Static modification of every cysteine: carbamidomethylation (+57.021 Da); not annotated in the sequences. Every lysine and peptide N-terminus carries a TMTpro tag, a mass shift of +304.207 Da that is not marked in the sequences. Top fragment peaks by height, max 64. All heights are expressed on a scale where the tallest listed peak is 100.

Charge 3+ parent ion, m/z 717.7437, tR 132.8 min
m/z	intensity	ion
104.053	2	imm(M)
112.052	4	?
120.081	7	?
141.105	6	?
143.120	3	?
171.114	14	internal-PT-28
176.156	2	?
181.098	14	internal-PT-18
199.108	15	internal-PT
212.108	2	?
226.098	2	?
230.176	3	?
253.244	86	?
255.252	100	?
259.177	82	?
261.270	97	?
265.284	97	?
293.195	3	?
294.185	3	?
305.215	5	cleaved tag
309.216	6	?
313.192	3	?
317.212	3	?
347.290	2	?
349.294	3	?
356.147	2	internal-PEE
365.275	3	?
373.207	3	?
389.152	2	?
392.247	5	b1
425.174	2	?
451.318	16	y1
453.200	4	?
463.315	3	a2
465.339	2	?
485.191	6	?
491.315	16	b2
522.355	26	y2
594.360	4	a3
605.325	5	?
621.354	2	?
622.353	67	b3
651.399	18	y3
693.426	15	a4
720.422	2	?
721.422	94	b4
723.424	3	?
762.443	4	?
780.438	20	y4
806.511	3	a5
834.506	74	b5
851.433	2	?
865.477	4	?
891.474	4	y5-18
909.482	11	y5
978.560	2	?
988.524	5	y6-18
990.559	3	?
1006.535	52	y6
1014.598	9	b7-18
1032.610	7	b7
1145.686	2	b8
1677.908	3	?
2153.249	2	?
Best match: SVMVLPTIPEEEAK, probability 99%
Modifications: only the fixed ones
Theoretical neutral mass: 2150.2154 Da
Mass error: -2.8 ppm
Explained intensity: 47%
Specificity: one end was not made by the enzyme

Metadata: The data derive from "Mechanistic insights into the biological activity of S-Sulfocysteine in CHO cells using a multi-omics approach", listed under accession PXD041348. The origin of the sample is Cricetulus griseus. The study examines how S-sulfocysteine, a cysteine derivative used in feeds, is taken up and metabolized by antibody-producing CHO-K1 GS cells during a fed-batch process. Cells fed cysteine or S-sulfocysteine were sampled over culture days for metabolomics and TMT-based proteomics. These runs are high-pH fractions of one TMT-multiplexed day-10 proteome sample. Sample conditions: run type: fraction series; strain: CHO-K1 GS; material: cells; extract: tryptic peptides, high pH reversed-phase fraction; fraction: fraction 3. The digestion used trypsin. These spectra were measured on timsTOF Pro.